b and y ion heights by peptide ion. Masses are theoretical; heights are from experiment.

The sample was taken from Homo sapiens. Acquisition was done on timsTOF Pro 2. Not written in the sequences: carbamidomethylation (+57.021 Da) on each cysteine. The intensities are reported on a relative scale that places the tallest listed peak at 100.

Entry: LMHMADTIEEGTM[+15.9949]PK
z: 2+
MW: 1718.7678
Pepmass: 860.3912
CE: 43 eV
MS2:
382.191 (I=100) "b3"
492.249 (I=49) "y4"
513.231 (I=42) "b4"
549.270 (I=56) "y5"
584.268 (I=55) "b5"
699.295 (I=45) "b6"
800.343 (I=55) "b7"
807.355 (I=17) "y7"
913.427 (I=45) "b8"
920.439 (I=52) "y8"
1021.487 (I=65) "y9"
1042.470 (I=47) "b9"
1136.514 (I=46) "y10"
1171.512 (I=30) "b10"
1207.551 (I=19) "y11"
1329.581 (I=25) "b12"
1338.592 (I=39) "y12"
1476.617 (I=65) "b13"

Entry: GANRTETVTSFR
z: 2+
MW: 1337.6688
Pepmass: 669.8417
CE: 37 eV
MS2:
409.219 (I=70) "y3"
609.336 (I=90) "y5"
710.383 (I=38) "y6"
730.348 (I=79) "b7"
839.426 (I=70) "y7"
930.464 (I=100) "b9"
940.473 (I=76) "y8"
1164.564 (I=36) "b11"

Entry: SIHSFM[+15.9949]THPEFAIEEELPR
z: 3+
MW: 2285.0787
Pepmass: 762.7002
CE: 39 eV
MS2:
272.172 (I=54) "y2"
338.182 (I=42) "b3"
385.256 (I=81) "y3"
425.214 (I=58) "b4"
479.216 (I=58) "b8++"
514.298 (I=44) "y4"
572.283 (I=34) "b5"
592.264 (I=60) "b10++"
643.341 (I=44) "y5"
665.338 (I=41) "y11++"
665.798 (I=61) "b11++"
701.316 (I=59) "b12++"
719.318 (I=41) "b6"
757.858 (I=35) "b13++"
772.384 (I=30) "y6"
820.366 (I=38) "b7"
857.909 (I=23) "y14++"
885.468 (I=29) "y7"
931.443 (I=29) "y15++"
951.422 (I=59) "b16++"
956.505 (I=41) "y8"
957.425 (I=36) "b8"
974.959 (I=100) "y16++"
1043.489 (I=42) "y17++"
1103.573 (I=72) "y9"
1232.616 (I=37) "y10"
1329.668 (I=36) "y11"
1466.727 (I=15) "y12"